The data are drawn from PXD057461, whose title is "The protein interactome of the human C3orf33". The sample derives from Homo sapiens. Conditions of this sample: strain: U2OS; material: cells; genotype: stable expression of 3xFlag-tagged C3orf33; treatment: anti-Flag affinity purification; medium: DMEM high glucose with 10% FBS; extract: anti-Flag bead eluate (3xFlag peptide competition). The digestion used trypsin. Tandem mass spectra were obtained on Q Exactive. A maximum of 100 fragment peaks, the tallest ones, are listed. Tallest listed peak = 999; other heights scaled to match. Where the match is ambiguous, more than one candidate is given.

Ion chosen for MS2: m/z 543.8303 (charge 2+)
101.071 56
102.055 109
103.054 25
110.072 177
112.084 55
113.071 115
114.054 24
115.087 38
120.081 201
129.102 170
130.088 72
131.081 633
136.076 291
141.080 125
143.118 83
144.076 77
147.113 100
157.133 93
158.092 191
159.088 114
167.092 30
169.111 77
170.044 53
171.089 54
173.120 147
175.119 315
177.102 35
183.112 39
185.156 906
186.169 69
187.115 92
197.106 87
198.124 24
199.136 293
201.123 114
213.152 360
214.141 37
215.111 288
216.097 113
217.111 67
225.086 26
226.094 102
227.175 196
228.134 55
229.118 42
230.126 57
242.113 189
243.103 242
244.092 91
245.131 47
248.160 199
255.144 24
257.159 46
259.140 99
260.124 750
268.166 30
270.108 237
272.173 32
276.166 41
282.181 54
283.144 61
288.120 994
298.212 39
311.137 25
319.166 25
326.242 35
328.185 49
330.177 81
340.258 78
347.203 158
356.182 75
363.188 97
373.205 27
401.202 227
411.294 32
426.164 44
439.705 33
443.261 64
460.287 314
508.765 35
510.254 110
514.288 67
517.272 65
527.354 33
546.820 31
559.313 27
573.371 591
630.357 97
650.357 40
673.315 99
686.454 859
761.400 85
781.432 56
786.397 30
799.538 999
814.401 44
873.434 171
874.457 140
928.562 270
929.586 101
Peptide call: TE[+57.0215]IIILATR
Confidence: 0.40
Other possibilities: [+57.0215]-TEIIILATR 0.35
The peaks do not settle the modification site.
Measured neutral mass: 1085.646 Da
Peak annotations (best match): 158.092 y1-NH3; 175.119 y1; 227.175 internal-II; 259.140 y2-NH3; 260.124 a2; 270.108 b2-H2O; 276.166 y2; 288.120 b2; 298.212 internal-ILA; 330.177 y3-NH3; 340.258 internal-III; 347.203 y3; 373.205 a3; 401.202 b3; 411.294 internal-IILA; 443.261 y4-NH3; 460.287 y4; 514.288 b4; 573.371 y5; 686.454 y6; 799.538 y7